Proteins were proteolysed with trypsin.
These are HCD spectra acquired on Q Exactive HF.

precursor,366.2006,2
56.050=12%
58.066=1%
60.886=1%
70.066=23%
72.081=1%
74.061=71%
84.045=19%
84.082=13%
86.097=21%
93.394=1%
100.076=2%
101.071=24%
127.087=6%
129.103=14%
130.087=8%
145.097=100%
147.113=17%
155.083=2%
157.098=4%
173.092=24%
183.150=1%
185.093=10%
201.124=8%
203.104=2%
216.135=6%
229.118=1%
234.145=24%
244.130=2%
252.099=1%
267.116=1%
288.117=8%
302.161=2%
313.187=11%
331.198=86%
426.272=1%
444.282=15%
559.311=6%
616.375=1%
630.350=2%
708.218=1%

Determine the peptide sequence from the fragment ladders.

The precursor has m/z 366.2006 and charge 2+, which gives a neutral mass of 730.387 Da.

The y series goes from the C-terminus, and its starting value is water plus a proton (19.018):
y1 147.113: +128.095 = K
y2 234.145: +87.032 = S
y3 331.198: +97.053 = P
y4 444.282: +113.084 = L/I
y5 559.311: +115.029 = D
y6 630.350: +71.039 = A
Step from the last y ion to MH+: 101.04 = T

b ladder from the N-terminus, baseline proton = 1.007:
b2 173.092: +172.085 = tentatively A + T, order unknown
b3 288.117: +115.025 = D

Spectrum assigned to TADLPSK (calc. 730.386 Da). Note that the steps do not separate L from I.

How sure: secure, 99%
Explained peaks:
| m/z | ion |
|---|---|
| 70.066 | immonium P |
| 74.061 | a1+ |
| 84.082 | immonium K-NH3 |
| 86.097 | immonium L/I |
| 129.103 | y1-H2O+ |
| 130.087 | y1-NH3+ |
| 145.097 | a2+ |
| 147.113 | y1+ |
| 155.083 | b2-H2O+ |
| 157.098 | int(PS-CO) |
| 173.092 | b2+ |
| 185.093 | int(PS) |
| 201.124 | int(DL-CO) |
| 216.135 | y2-H2O+ |
| 229.118 | int(DL) |
| 234.145 | y2+ |
| 288.117 | b3+ |
| 313.187 | y3-H2O+ |
| 331.198 | y3+ |
| 426.272 | y4-H2O+ |
| 444.282 | y4+ |
| 559.311 | y5+ |
| 630.350 | y6+ |